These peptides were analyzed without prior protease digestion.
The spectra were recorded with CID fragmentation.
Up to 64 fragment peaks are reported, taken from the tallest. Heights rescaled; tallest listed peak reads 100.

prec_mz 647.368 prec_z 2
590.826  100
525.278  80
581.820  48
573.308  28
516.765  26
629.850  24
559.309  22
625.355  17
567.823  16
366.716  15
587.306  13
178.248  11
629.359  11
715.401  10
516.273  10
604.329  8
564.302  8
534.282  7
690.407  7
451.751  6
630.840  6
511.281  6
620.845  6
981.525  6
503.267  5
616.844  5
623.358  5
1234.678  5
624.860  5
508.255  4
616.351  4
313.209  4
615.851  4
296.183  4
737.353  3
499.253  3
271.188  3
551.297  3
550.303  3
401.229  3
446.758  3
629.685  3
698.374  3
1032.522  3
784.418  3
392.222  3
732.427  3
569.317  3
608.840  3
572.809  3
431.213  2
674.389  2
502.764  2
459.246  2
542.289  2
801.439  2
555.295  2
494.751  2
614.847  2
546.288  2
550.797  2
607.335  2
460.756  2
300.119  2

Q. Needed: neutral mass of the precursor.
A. 1292.721 Da, from (m/z − 1.00728) × 2.

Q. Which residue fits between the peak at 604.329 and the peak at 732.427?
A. The separation is 128.098, consistent with lysine (K) at residue mass 128.095.

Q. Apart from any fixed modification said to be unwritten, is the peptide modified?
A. No, there is none to report.

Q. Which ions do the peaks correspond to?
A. [(690.407, "y6+"), (981.525, "y8+ +YQ"), (569.317, "y9++ +R"), (313.209, "b2+ +RR"), (604.329, "b4+ +YQ"), (732.427, "b5+ +K"), (366.716, "b5++"), (460.756, "b7++ +ST"), (525.278, "b8++ +E"), (581.820, "b9++ +L"), (296.183, "b2-NH3+"), (459.246, "b3-NH3+"), (587.306, "b4-NH3+"), (715.401, "b5-NH3+"), (401.229, "b6-H2O++"), (451.751, "b7-H2O++"), (1032.522, "b8-NH3+"), (516.273, "b8-H2O++"), (516.765, "b8-NH3++"), (572.809, "b9-H2O++"), (573.308, "b9-NH3++"), (431.213, "int(STEL)")]

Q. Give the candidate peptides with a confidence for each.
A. RRYQKSTELL
Certainty: confident, 99%

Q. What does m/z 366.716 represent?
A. m/z 366.716 is labelled b5++, which refers to the first 5 residues (RRYQK), charge 2+.

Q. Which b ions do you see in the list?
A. b2, b4, b5, b7, b8 and b9.